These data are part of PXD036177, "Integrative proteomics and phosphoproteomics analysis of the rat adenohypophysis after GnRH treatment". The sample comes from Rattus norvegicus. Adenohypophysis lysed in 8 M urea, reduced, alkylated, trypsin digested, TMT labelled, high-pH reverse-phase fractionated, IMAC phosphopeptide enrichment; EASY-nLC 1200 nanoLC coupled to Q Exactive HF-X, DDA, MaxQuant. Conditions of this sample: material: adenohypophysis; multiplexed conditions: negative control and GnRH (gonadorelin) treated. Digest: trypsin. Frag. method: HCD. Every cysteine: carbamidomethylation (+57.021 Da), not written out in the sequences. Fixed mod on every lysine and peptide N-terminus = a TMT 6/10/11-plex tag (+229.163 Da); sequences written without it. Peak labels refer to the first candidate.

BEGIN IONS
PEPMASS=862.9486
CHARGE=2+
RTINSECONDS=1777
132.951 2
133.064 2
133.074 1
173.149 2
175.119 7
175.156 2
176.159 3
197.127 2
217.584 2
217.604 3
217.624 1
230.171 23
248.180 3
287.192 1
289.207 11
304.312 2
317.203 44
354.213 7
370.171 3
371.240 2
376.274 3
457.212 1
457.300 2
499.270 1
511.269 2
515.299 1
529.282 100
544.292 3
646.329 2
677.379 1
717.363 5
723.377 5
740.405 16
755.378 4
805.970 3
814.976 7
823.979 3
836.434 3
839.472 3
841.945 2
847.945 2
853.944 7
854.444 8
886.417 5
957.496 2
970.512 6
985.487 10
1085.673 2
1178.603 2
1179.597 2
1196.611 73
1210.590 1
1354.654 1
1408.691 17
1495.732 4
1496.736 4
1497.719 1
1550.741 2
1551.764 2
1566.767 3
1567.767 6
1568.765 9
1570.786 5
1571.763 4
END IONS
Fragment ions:
| m/z | ion |
|---|---|
| 175.12 | y1 |
| 371.24 | y3 |
| 515.30 | y5 |
| 740.41 | y7 |
| 839.47 | y8 |
| 970.51 | y9 |
| 1196.61 | y11 |
| 1408.69 | y13 |
| 317.20 | b1 |
| 529.28 | b3 |
| 755.38 | b5 |
| 886.42 | b6 |
| 985.49 | b7 |
| 1210.59 | b9 |
| 1354.65 | b11 |
| 354.21 | y3-NH3 |
| 723.38 | y7-NH3 |
| 1178.60 | y11-H2O |
| 511.27 | b3-H2O |
| 289.21 | a1 |
| 957.50 | a7 |
| 853.94 | precursor-H2O 2+ |
| 197.13 | int. VP |
| 370.17 | int. PQGS |
| 457.21 | int. PEMV |
| 230.17 | whole tag |
| 854.44 | precursor-H2O 2+ 13C |
| 1179.60 | y11-H2O 13C |
Assignment: SPDPEMVPQGSPVR (0.99)
Monoisotopic mass: 1723.8766 Da
Precursor error: +3.5 ppm
Bonds covered: 8 of 13
Stretches of unproven order: P2-D3, P4-E5, P8-Q9, G10-S11, P12-V13